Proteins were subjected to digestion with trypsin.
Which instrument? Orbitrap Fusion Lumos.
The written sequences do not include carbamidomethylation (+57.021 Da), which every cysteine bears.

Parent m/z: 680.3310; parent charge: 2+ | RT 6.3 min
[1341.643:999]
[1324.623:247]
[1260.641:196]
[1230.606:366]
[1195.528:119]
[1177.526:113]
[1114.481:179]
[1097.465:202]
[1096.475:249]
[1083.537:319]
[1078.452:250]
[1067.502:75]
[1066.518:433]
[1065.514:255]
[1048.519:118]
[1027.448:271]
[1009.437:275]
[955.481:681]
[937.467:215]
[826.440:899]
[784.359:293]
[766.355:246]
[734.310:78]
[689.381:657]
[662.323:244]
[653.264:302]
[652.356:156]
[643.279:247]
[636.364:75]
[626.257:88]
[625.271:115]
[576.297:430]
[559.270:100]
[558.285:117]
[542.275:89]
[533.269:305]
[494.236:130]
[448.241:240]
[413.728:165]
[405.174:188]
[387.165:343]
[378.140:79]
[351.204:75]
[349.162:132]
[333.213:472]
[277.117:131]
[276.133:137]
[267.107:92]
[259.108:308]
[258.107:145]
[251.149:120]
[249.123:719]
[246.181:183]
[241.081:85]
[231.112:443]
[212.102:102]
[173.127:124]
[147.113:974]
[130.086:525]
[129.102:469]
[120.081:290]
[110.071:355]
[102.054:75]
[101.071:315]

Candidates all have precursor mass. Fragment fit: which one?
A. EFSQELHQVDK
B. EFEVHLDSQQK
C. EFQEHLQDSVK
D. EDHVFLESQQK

EFQEHLQDSVK, candidate C.

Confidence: high
Assignments:
mz,ion
147.113,y1
826.440,y7
249.123,a2
955.481,y8
689.381,y6
130.086,y1-NH3
333.213,y3
129.102,y1-H2O
1066.518,y9-NH3
576.297,y5
1230.606,y10
110.071,immonium H
387.165,b3-H2O
1083.537,y9
101.071,immonium Q
259.108,b2-H2O
533.269,y9-H2O++
653.264,b5-H2O
784.359,b6
120.081,immonium F
1009.437,b8-H2O
1027.448,b8
1096.475,b9-H2O
766.355,b6-H2O
448.241,y4
937.467,y8-H2O
1097.465,b9-NH3
405.174,b3
246.181,y2
1114.481,b9
413.728,y7++
258.107,int(QE)
276.133,int(FQ)
277.117,b2
494.236,int(HLQD)
251.149,int(HL)
1195.528,b10-H2O
558.285,y5-H2O
559.270,y5-NH3
267.107,int(EH)
542.275,y9++
102.054,a1